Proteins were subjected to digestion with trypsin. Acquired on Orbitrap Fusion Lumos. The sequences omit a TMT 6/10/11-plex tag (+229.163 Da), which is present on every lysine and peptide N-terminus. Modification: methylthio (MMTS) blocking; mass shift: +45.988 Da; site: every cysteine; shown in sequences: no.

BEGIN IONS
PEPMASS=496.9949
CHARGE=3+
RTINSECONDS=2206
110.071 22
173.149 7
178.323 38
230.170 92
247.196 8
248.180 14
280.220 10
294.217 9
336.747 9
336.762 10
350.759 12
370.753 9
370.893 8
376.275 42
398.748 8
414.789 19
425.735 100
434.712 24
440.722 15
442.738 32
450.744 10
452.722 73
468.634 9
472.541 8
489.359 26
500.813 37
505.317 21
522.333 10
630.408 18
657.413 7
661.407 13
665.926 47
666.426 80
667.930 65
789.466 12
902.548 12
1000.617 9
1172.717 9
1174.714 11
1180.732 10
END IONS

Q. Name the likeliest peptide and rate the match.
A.
1. KLQGDLK (0.99)

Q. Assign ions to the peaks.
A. cleaved tag (230.17), b(1) 2+ (294.22), b(2) 2+ (350.76), y(1) (376.28), b(3) 2+ (414.79), y(2) (489.36), b(5) 2+ (500.81), y(4) (661.41), y(5) (789.47), y(6) (902.55), b(5) (1000.62)